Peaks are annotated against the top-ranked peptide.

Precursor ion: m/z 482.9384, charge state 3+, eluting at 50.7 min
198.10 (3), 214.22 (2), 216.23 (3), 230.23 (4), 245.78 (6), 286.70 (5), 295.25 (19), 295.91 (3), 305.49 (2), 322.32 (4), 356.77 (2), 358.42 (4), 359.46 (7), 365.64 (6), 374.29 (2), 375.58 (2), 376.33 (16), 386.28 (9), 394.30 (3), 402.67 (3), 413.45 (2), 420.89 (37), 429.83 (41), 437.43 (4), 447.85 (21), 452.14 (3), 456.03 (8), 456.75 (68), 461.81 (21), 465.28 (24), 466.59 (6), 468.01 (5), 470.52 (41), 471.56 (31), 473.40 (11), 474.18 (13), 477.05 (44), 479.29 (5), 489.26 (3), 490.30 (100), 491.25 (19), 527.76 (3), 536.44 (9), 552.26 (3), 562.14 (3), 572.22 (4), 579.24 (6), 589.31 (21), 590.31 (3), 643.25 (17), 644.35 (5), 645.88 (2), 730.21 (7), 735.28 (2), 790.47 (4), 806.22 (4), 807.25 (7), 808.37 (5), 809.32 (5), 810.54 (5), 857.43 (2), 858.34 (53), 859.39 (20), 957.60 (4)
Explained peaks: 295.25 y3^2, 365.64 b4^2, 376.33 y1, 402.67 y5^2, 420.89 b5-18^2, 429.83 b5^2, 470.52 b6-18^2, 477.05 prec-18^3, 479.29 b6^2, 490.30 y2, 491.25 y2 isotope, 536.44 b7^2, 589.31 y3, 590.31 y3 isotope, 643.25 b3, 644.35 b3 isotope, 730.21 b4, 858.34 b5, 859.39 b5 isotope
Peptide call: (tmt)-SYYSQVNK(tmt)
Assignment confidence: 0.98
Mass error: +0.9 ppm
Share of listed intensity explained: 58%
Bond coverage: 5 of 7
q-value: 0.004
Protein match: Protein SCAI (Scai, Q8C8N2)
Protein positions: 161-168
Protein's organism: Mus musculus
Stretches of unproven order: S1-Y3

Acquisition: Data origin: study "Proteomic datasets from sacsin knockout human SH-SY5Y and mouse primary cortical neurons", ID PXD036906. Sample origin: Mus musculus. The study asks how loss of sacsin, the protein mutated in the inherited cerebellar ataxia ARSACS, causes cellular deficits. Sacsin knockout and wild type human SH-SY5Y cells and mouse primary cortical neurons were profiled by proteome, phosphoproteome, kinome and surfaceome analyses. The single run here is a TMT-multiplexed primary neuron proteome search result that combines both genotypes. The protease here was trypsin. Fragmentation method: CID. MS2 resolution: low (0.5 m/z tolerance).